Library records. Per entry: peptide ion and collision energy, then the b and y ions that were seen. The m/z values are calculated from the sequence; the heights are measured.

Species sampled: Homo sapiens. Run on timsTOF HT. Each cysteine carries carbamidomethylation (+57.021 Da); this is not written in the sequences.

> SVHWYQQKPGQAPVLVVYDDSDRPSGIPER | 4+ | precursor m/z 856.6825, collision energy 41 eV
324.167=556 [b3]
337.158=382 [b5 2+]
401.214=281 [y3]
456.257=410 [y8 2+]
510.246=477 [b4]
557.286=370 [y10 2+]
571.320=236 [y5]
577.791=191 [b9 2+]
614.799=556 [y11 2+]
672.313=303 [y12 2+]
673.309=258 [b5]
705.849=999 [b12 2+]
753.845=168 [y13 2+]
754.376=354 [b13 2+]
755.405=354 [y7]
801.368=399 [b6]
803.379=247 [y14 2+]
803.910=230 [b14 2+]
852.913=281 [y15 2+]
909.455=219 [y16 2+]
909.986=292 [b16 2+]
911.506=208 [y8]
929.426=449 [b7]
958.989=533 [y17 2+]
959.520=236 [b17 2+]
1007.516=331 [y18 2+]
1043.034=365 [y19 2+]
1057.521=533 [b8]
1098.565=337 [b19 2+]
1107.063=219 [y20 2+]
1113.565=365 [y10]
1135.574=281 [y21 2+]
1154.574=410 [b9]
1156.079=432 [b20 2+]
1184.101=494 [y22 2+]
1248.148=236 [y23 2+]
1257.108=292 [b22 2+]
1312.177=808 [y24 2+]
1339.654=281 [b11]
1410.691=196 [b12]

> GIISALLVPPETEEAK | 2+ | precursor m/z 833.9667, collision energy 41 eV
284.197=25 [b3]
371.229=24 [b4]
442.266=114 [b5]
476.235=13 [y4]
555.350=230 [b6]
577.283=12 [y5]
668.434=9 [b7]
706.325=9 [y6]
767.503=103 [b8]
803.378=15 [y7]
864.555=13 [b9]
900.431=999 [y8]
999.499=29 [y9]
1112.583=20 [y10]
1225.667=29 [y11]
1296.705=14 [y12]
1383.737=27 [y13]

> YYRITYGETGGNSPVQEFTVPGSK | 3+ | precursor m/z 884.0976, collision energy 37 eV
234.145=157 [y2]
242.121=172 [b3 2+]
291.166=172 [y3]
388.219=999 [y4]
483.235=123 [b3]
487.287=191 [y5]
574.275=427 [b9 2+]
588.335=160 [y6]
594.817=270 [y11 2+]
596.319=409 [b4]
602.785=304 [b10 2+]
631.296=243 [b11 2+]
638.333=587 [y12 2+]
688.318=188 [b12 2+]
695.354=289 [y13 2+]
697.367=221 [b5]
723.865=184 [y14 2+]
731.833=517 [b13 2+]
735.404=258 [y7]
752.376=215 [y15 2+]
780.360=89 [b14 2+]
802.899=295 [y16 2+]
829.894=200 [b15 2+]
860.430=270 [b6]
864.446=473 [y8]
867.421=252 [y17 2+]
893.923=387 [b16 2+]
917.452=160 [b7]
958.445=135 [b17 2+]
992.505=264 [y9]
1027.987=166 [y20 2+]
1031.979=157 [b18 2+]
1046.494=295 [b8]
1082.503=129 [b19 2+]
1091.573=230 [y10]
1132.037=141 [b20 2+]
1147.542=203 [b9]
1188.626=184 [y11]
1252.590=218 [b23 2+]
1261.585=203 [b11]
1275.658=135 [y12]
1375.628=172 [b12]
1389.701=163 [y13]
1462.660=230 [b13]

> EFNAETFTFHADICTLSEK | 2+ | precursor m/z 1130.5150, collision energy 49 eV
276.155=421 [y2]
277.118=235 [b2]
363.187=375 [y3]
391.161=780 [b3]
462.198=438 [b4]
476.271=264 [y4]
577.319=450 [y5]
591.241=313 [b5]
692.289=464 [b6]
737.350=389 [y6]
839.357=101 [b7]
850.434=101 [y7]
940.405=588 [b8]
965.461=444 [y8]
1036.498=500 [y9]
1087.473=248 [b9]
1173.557=999 [y10]
1224.532=186 [b10]
1295.569=238 [b11]
1320.625=258 [y11]
1410.596=108 [b12]
1421.673=157 [y12]
1523.680=222 [b13]
1568.741=238 [y13]
1669.789=157 [y14]
1683.711=209 [b14]

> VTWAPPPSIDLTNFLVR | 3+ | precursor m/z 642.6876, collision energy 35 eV
387.271=685 [y3]
458.240=450 [b4]
534.340=529 [y4]
555.293=548 [b5]
589.332=372 [y10 2+]
637.859=842 [y11 2+]
648.383=343 [y5]
686.385=676 [y12 2+]
734.912=891 [y13 2+]
749.430=637 [y6]
836.430=450 [b8]
862.515=999 [y7]
977.541=392 [y8]
1090.625=362 [y9]